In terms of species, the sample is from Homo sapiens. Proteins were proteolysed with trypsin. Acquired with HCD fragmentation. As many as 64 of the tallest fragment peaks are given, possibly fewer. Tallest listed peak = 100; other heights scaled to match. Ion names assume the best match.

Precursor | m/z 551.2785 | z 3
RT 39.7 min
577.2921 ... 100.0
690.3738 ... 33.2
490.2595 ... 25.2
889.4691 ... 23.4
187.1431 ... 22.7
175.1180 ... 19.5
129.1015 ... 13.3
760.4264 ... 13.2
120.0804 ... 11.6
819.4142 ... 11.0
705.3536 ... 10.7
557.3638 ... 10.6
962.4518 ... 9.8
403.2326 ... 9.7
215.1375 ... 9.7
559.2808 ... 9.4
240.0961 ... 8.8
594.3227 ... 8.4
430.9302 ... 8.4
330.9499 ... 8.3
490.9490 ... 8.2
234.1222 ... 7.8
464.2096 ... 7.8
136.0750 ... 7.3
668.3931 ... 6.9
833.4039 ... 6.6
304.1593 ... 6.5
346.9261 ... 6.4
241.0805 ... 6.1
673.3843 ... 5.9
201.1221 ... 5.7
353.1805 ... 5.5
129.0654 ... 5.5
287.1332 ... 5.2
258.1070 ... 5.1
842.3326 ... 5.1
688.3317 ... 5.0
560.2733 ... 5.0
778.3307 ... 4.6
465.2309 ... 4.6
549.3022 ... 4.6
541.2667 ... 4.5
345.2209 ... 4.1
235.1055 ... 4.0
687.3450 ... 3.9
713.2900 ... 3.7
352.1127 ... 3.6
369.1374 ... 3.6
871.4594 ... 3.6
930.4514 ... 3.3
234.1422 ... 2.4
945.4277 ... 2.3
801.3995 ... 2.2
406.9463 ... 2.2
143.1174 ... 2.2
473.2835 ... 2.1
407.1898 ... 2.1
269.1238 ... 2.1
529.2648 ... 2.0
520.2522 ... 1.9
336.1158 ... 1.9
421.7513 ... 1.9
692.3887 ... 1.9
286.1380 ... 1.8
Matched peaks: 136.0750 [immonium Y], 175.1180 [y1], 201.1221 [internal-LS], 258.1070 [internal-QQ(+0.98)], 286.1380 [internal-DGL], 287.1332 [y2-NH3], 304.1593 [y2], 336.1158 [internal-YDG], 353.1805 [b6²⁺], 403.2326 [y3], 407.1898 [b3], 464.2096 [b4], 465.2309 [y8-H2O²⁺], 490.2595 [y4], 529.2648 [b9-H2O²⁺], 549.3022 [a5], 559.2808 [b5-H2O], 560.2733 [b5-NH3], 577.2921 [b5], 687.3450 [b6-H2O], 688.3317 [b6-NH3], 690.3738 [y6], 705.3536 [b6], 801.3995 [y7-H2O], 819.4142 [y7], 833.4039 [b7], 930.4514 [y8-NH3], 945.4277 [b8-NH3], 962.4518 [b8]
Potential peptides: {"KYDGLQQQ(+0.98)LSSVER": "confident, 99%"}
Theoretical neutral mass: 1650.8213 Da
Intensity explained: 57%
Protein's organism: Homo sapiens
Measured neutral mass: 1650.814 Da